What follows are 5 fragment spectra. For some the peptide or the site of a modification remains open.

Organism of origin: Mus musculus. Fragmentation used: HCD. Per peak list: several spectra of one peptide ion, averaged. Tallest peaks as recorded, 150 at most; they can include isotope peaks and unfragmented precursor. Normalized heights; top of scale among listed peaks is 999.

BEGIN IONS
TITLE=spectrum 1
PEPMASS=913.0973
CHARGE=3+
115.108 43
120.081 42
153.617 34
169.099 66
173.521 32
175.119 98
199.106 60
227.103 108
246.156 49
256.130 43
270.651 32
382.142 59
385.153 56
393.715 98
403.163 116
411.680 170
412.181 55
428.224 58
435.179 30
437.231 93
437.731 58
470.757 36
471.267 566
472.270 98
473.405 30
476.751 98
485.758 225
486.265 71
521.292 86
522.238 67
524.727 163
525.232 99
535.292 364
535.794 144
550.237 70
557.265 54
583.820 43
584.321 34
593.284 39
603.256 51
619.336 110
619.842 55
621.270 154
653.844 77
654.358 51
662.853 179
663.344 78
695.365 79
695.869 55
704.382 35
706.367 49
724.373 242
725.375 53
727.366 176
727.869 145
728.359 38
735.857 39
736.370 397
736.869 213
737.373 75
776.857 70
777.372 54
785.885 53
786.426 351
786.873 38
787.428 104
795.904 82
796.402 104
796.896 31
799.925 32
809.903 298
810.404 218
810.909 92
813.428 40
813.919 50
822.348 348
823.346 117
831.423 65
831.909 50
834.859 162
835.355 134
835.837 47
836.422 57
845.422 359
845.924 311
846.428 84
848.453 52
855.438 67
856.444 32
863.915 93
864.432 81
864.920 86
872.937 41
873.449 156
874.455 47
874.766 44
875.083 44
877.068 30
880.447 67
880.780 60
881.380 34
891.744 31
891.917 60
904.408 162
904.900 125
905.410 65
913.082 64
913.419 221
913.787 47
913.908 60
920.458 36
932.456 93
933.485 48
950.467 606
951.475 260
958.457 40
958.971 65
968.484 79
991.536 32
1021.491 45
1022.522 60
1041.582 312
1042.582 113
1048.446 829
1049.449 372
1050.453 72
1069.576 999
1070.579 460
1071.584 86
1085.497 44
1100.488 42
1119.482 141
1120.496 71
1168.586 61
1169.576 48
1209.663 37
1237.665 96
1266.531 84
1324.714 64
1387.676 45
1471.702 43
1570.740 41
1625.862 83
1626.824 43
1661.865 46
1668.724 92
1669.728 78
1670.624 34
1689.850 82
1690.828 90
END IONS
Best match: (+144.10)-SRSPVDSPVPASM(+15.99)FAPEPSS(+79.97)PGAAR
Assignment confidence: 90%
Not ruled out: (+144.10)-SRSPVDSPVPASM(+15.99)FAPEPS(+79.97)SPGAAR [5%]
The peaks do not settle the modification site.
Mods: an iTRAQ 4-plex tag on the N-terminus, oxidation on M13 and phosphorylation on S20 | Calculated monoisotopic mass: 2736.2700 Da | Stretches of unproven order: S1-D6, P16-E17, P18-S20, P21-A23
Identified fragments, taking the likeliest candidate:
- reporter, 115.108
- F immonium, 120.081
- int. PA, 169.099
- y1, 175.119
- int. PE-CO, 199.106
- int. PE, 227.103
- y2, 246.156
- int. PAS, 256.130
- y6-H3PO4++, 270.651
- int. SM(+15.99)F, 382.142
- b6++, 393.715
- y8-NH3++, 403.163
- y8++, 411.680
- y8++ iso1, 412.181
- b7-H2O++, 428.224
- b7++, 437.231
- b7++ iso1, 437.731
- y5, 471.267
- y5 iso1, 472.270
- b8-H2O++, 476.751
- b8++, 485.758
- b8++ iso1, 486.265
- y10++, 524.727
- y10++ iso1, 525.232
- b9++, 535.292
- b9++ iso1, 535.794
- int. PASM(+15.99)F, 550.237
- b10++, 583.820
- b10++ iso1, 584.321
- b11++, 619.336
- b11++ iso1, 619.842
- int. PASM(+15.99)FA, 621.270
- b12-H2O++, 653.844
- b12++, 662.853
- b12++ iso1, 663.344
- y8-H3PO4, 724.373
- y8-H3PO4 iso1, 725.375
- b13-H2O++, 727.366
- b13-H2O++ iso1, 727.869
- b13-H2O++ iso2, 728.359
- b13++, 736.370
- b13++ iso1, 736.869
- b13++ iso2, 737.373
- b6, 786.426
- b6 iso1, 787.428
- b14++, 809.903
- b14++ iso1, 810.404
- b14++ iso2, 810.909
- y8, 822.348
- y8 iso1, 823.346
- y16++, 834.859
- y16++ iso1, 835.355
- b15-H2O++, 836.422
- b15++, 845.422
- b15++ iso1, 845.924
- b15++ iso2, 846.428
- b7-H2O, 855.438
- b7-H2O iso1, 856.444
- b7, 873.449
- b7 iso1, 874.455
- y10-H3PO4, 950.467
- y10-H3PO4 iso1, 951.475
- a9, 1041.582
- a9 iso1, 1042.582
- y10, 1048.446
- y10 iso1, 1049.449
- y10 iso2, 1050.453
- b9, 1069.576
- b9 iso1, 1070.579
- b9 iso2, 1071.584
- y11, 1119.482
- y11 iso1, 1120.496
- a11, 1209.663
- b11, 1237.665
- y16-H3PO4, 1570.740
- b15-CH4SO, 1625.862
- a15, 1661.865
- b15, 1689.850
- b15 iso1, 1690.828

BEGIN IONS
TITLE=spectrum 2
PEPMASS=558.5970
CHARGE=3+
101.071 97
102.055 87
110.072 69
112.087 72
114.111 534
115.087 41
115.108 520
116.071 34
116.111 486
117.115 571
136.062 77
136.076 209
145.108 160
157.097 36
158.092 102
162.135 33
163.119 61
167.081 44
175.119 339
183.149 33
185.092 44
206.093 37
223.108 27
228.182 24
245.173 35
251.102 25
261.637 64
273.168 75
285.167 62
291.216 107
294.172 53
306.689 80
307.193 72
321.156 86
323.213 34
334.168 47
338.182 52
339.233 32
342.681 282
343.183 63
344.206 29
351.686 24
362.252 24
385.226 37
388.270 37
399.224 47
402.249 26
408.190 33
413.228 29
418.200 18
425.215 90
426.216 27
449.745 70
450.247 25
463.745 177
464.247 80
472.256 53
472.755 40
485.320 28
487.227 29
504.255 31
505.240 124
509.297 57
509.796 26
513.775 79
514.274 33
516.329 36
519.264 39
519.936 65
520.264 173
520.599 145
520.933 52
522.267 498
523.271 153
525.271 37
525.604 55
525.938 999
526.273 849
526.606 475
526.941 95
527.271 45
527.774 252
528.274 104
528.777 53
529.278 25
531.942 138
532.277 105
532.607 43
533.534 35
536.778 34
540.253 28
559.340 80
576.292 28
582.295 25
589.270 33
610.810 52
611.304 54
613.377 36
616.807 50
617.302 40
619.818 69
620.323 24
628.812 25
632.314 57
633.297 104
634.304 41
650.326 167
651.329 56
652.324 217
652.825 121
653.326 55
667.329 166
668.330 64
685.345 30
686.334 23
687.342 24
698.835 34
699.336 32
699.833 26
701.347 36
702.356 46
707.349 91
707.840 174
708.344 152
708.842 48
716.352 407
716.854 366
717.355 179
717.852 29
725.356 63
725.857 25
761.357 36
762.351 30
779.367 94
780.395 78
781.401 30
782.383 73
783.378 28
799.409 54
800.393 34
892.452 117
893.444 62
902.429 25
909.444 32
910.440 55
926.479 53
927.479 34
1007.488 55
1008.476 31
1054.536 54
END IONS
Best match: (+144.10)-QAS(+79.97)RDLEQPSYR
Assignment confidence: 99%
Mods: an iTRAQ 4-plex tag on the N-terminus and phosphorylation on S3 | Calculated monoisotopic mass: 1672.7692 Da | Stretches of unproven order: none
Identified fragments:
- Q immonium, 101.071
- E immonium, 102.055
- R-NH3 immonium, 112.087
- reporter, 114.111
- reporter, 115.108
- reporter, 116.111
- reporter, 117.115
- Y immonium, 136.076
- intact tag, 145.108
- int. PS-CO, 157.097
- y1-NH3, 158.092
- int. PS-H2O, 167.081
- y1, 175.119
- int. PS, 185.092
- int. SY-CO, 223.108
- a1, 245.173
- int. SY, 251.102
- y4++, 261.637
- b1, 273.168
- b4-H3PO4++, 285.167
- y2-NH3, 321.156
- y2, 338.182
- b5-H3PO4++, 342.681
- b5-H3PO4++ iso1, 343.183
- b2, 344.206
- int. RDL, 385.226
- b6-H3PO4++, 399.224
- y3-NH3, 408.190
- b3-H3PO4, 413.228
- y3, 425.215
- y3 iso1, 426.216
- b7-H3PO4++, 463.745
- b7-H3PO4++ iso1, 464.247
- y4-H2O, 504.255
- y4-NH3, 505.240
- y4, 522.267
- y4 iso1, 523.271
- prec-H3PO4+++, 525.938
- prec-H3PO4+++ iso1, 526.273
- prec-H3PO4+++ iso2, 526.606
- prec-H3PO4+++ iso3, 526.941
- b8-H3PO4++, 527.774
- b8-H3PO4++ iso1, 528.274
- b8-H3PO4++ iso2, 528.777
- b8-H3PO4++ iso3, 529.278
- y9++, 582.295
- y10-H3PO4++, 616.807
- y10-H3PO4++ iso1, 617.302
- b10-H3PO4++, 619.818
- b10-H3PO4++ iso1, 620.323
- y5-H2O, 632.314
- y5-NH3, 633.297
- y5-NH3 iso1, 634.304
- y5, 650.326
- y5 iso1, 651.329
- y11-H3PO4++, 652.324
- y11-H3PO4++ iso1, 652.825
- y11-H3PO4++ iso2, 653.326
- b11-H3PO4++, 701.347
- y6-H2O, 761.357
- y6-H2O iso1, 762.351
- y6, 779.367
- y7, 892.452
- y7 iso1, 893.444
- b7-H3PO4, 926.479
- b7-H3PO4 iso1, 927.479
- y8, 1007.488
- y8 iso1, 1008.476
- b8-H3PO4, 1054.536

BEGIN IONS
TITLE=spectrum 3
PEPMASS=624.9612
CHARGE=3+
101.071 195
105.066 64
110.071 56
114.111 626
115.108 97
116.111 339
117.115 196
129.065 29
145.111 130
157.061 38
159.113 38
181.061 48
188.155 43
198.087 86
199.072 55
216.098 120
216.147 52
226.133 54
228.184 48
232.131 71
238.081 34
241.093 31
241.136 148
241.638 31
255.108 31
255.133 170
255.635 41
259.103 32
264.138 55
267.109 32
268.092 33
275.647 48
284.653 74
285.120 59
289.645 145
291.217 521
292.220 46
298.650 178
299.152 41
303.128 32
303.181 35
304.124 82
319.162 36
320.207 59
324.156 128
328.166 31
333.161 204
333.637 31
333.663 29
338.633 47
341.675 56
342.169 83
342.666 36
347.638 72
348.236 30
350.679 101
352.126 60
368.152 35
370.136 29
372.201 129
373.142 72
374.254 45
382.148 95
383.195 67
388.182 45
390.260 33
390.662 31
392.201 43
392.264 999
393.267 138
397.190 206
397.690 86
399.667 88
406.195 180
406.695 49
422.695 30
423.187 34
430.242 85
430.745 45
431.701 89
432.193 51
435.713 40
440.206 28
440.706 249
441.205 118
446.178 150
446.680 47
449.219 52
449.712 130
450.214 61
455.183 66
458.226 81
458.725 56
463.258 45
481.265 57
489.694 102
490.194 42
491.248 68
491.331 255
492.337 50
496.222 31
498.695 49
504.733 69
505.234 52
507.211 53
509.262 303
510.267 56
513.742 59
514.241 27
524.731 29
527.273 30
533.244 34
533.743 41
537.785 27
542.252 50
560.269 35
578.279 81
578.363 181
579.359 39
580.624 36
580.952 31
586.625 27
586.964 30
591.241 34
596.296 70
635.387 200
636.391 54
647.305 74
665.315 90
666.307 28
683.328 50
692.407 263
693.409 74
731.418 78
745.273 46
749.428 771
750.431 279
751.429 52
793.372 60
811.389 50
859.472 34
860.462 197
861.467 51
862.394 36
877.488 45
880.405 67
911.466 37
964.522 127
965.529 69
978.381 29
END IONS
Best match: (+144.10)-ASS(+79.97)HSSQSQGGGSVTK(+144.10)
Assignment confidence: 85%
Not ruled out: (+144.10)-AS(+79.97)SHSSQSQGGGSVTK(+144.10) [10%]
The peaks do not settle the modification site.
Mods: an iTRAQ 4-plex tag on the N-terminus, phosphorylation on S3 and an iTRAQ 4-plex tag on K16 | Calculated monoisotopic mass: 1871.8618 Da | Stretches of unproven order: S3-H4, S6-Q7
Identified fragments, taking the likeliest candidate:
- Q immonium, 101.071
- H immonium, 110.071
- reporter, 114.111
- reporter, 115.108
- reporter, 116.111
- reporter, 117.115
- intact tag, 145.111
- a1, 188.155
- int. SQ-H2O, 198.087
- int. SQ, 216.098
- b1, 216.147
- b4-H3PO4++, 255.133
- b4-H3PO4++ iso1, 255.635
- int. GGGS, 259.103
- int. SSQ-H2O, 285.120
- y1, 291.217
- y1 iso1, 292.220
- b5-H3PO4++, 298.650
- b5-H3PO4++ iso1, 299.152
- int. SSQ, 303.128
- b2, 303.181
- b4++, 304.124
- b5-H2O++, 338.633
- b6-H3PO4++, 342.169
- b6-H3PO4++ iso1, 342.666
- b5++, 347.638
- b3-H3PO4, 372.201
- y2-H2O, 374.254
- b6-H2O++, 382.148
- y2, 392.264
- y2 iso1, 393.267
- b7-H3PO4++, 406.195
- b7-H3PO4++ iso1, 406.695
- y8-H2O++, 430.242
- y8-H2O++ iso1, 430.745
- b7-H2O++, 446.178
- b7-H2O++ iso1, 446.680
- b8-H3PO4++, 449.712
- b8-H3PO4++ iso1, 450.214
- b7++, 455.183
- b8-H2O++, 489.694
- b8-H2O++ iso1, 490.194
- y3, 491.331
- y3 iso1, 492.337
- b8++, 498.695
- b4-H3PO4, 509.262
- b4-H3PO4 iso1, 510.267
- b9-H3PO4++, 513.742
- b9-H3PO4++ iso1, 514.241
- y10-H2O++, 537.785
- b10-H3PO4++, 542.252
- y4, 578.363
- y4 iso1, 579.359
- b10++, 591.241
- b5-H3PO4, 596.296
- y5, 635.387
- y5 iso1, 636.391
- b6-H3PO4, 683.328
- y6, 692.407
- y6 iso1, 693.409
- y7-H2O, 731.418
- y7, 749.428
- y7 iso1, 750.431
- y7 iso2, 751.429
- b7-H3PO4, 811.389
- y8-H2O, 859.472
- y8-NH3, 860.462
- y8-NH3 iso1, 861.467
- y8, 877.488
- y9, 964.522
- y9 iso1, 965.529
- b8-H2O, 978.381

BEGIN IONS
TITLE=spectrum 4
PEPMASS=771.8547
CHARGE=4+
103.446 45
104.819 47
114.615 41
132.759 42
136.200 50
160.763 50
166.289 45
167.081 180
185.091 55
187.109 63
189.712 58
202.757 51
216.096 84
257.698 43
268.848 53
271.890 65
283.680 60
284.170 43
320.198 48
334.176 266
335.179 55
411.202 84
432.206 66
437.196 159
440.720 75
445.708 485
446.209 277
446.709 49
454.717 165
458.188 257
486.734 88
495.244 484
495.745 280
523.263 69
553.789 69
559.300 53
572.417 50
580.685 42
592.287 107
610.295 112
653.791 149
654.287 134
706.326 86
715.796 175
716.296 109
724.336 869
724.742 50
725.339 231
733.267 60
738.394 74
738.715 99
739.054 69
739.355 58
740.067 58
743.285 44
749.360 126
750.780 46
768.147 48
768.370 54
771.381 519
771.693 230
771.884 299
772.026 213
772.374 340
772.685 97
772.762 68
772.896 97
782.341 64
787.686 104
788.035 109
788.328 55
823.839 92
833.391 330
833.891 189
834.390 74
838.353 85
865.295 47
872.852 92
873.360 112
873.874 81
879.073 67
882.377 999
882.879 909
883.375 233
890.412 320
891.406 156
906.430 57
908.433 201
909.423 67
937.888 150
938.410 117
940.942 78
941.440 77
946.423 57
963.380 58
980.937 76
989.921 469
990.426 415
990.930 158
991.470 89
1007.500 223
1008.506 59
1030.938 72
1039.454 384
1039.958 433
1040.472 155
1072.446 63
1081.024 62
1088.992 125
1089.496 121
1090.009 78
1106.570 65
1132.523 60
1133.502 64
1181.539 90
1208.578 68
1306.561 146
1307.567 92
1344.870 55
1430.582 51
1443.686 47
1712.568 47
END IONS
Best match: (+144.10)-GFSSSNPSVVSQPASSDPHRS(+79.97)PFGNPFA
Assignment confidence: 90%
Mods: an iTRAQ 4-plex tag on the N-terminus and phosphorylation on S21 | Calculated monoisotopic mass: 3083.3896 Da | Stretches of unproven order: G1-S4, P13-D17, P18-H19, R20-S21, P22-N25, P26-A28
Identified fragments:
- int. PS-H2O, 167.081
- int. PS, 185.091
- int. SV, 187.109
- int. SQ, 216.096
- y3, 334.176
- y3 iso1, 335.179
- int. PASSD, 458.188
- b4, 523.263
- b5-H2O, 592.287
- b5, 610.295
- y11++, 653.791
- y11++ iso1, 654.287
- b6-H2O, 706.326
- b6, 724.336
- b6 iso1, 725.339
- y7, 749.360
- y22+++, 787.686
- y16-H3PO4++, 833.391
- y16-H3PO4++ iso1, 833.891
- y16-H3PO4++ iso2, 834.390
- y16-H2O++, 873.360
- y16-NH3++, 873.874
- y16++, 882.377
- y16++ iso1, 882.879
- y16++ iso2, 883.375
- b8-H2O, 890.412
- b8-H2O iso1, 891.406
- b8, 908.433
- b8 iso1, 909.423
- y17-NH3++, 937.888
- y18-H3PO4++, 940.942
- y18-H3PO4++ iso1, 941.440
- y17++, 946.423
- y18-H2O++, 980.937
- y18++, 989.921
- y18++ iso1, 990.426
- y18++ iso2, 990.930
- b9, 1007.500
- b9 iso1, 1008.506
- y19-NH3++, 1030.938
- y19++, 1039.454
- y19++ iso1, 1039.958
- y19++ iso2, 1040.472
- y9, 1072.446
- y20++, 1088.992
- y20++ iso1, 1089.496
- y20++ iso2, 1090.009
- b10, 1106.570
- y21++, 1132.523
- y11-H3PO4, 1208.578
- y11, 1306.561
- y11 iso1, 1307.567

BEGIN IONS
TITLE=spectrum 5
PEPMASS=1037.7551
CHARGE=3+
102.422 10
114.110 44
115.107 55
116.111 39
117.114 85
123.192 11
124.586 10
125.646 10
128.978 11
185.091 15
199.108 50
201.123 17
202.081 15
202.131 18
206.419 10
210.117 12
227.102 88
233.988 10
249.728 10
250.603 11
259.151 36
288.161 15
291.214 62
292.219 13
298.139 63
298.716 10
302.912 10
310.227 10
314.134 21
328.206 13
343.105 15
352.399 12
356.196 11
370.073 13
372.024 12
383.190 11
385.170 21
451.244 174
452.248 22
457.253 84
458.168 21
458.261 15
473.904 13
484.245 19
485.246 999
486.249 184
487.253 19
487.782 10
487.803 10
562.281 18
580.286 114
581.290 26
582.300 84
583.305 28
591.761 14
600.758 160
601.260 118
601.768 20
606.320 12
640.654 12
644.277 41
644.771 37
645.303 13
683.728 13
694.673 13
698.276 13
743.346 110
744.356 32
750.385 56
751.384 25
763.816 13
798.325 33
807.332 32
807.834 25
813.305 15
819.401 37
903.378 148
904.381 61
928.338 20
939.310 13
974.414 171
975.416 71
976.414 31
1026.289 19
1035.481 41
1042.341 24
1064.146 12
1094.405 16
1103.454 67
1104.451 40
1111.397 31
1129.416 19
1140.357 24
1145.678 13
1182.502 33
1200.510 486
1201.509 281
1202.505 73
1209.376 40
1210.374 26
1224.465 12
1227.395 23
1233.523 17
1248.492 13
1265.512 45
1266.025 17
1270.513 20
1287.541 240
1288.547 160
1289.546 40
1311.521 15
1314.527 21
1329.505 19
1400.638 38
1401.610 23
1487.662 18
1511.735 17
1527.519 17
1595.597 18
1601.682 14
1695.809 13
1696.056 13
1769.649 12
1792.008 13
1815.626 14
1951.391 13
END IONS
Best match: (+144.10)-GGPEPPASS(+79.97)EM(+15.99)DDNSLSPEAC(+57.02)YEC(+57.02)K(+144.10)
Assignment confidence: 50%
Not ruled out: (+144.10)-GGPEPPAS(+79.97)SEM(+15.99)DDNSLSPEAC(+57.02)YEC(+57.02)K(+144.10) [50%]
The peaks do not settle the modification site.
Identified fragments, taking the likeliest candidate:
- reporter, 114.110
- reporter, 115.107
- reporter, 116.111
- reporter, 117.114
- int. SP, 185.091
- int. PE-CO, 199.108
- int. SL, 201.123
- int. NS, 202.081
- b1, 202.131
- int. PE, 227.102
- b2, 259.151
- y1, 291.214
- y1 iso1, 292.219
- int. PEA, 298.139
- int. SPE, 314.134
- a3, 328.206
- b3, 356.196
- int. SPEA, 385.170
- y2, 451.244
- y2 iso1, 452.248
- a4, 457.253
- int. PEAC(+57.02), 458.168
- a4 iso1, 458.261
- b4, 485.246
- b4 iso1, 486.249
- b4 iso2, 487.253
- y3-H2O, 562.281
- y3, 580.286
- y3 iso1, 581.290
- b5, 582.300
- b5 iso1, 583.305
- y8-H2O++, 591.761
- y8++, 600.758
- y8++ iso1, 601.260
- y8++ iso2, 601.768
- y9++, 644.277
- y9++ iso1, 644.771
- y4, 743.346
- y4 iso1, 744.356
- b7, 750.385
- b7 iso1, 751.384
- b8-H2O, 819.401
- y5, 903.378
- y5 iso1, 904.381
- y6, 974.414
- y6 iso1, 975.416
- y6 iso2, 976.414
- b10-H3PO4, 1035.481
- y7, 1103.454
- y7 iso1, 1104.451
- y17-NH3++, 1129.416
- b11-H3PO4, 1182.502
- y8, 1200.510
- y8 iso1, 1201.509
- y8 iso2, 1202.505
- y9-NH3, 1270.513
- y9, 1287.541
- y9 iso1, 1288.547
- y9 iso2, 1289.546
- y10, 1400.638
- y11, 1487.662
- y12, 1601.682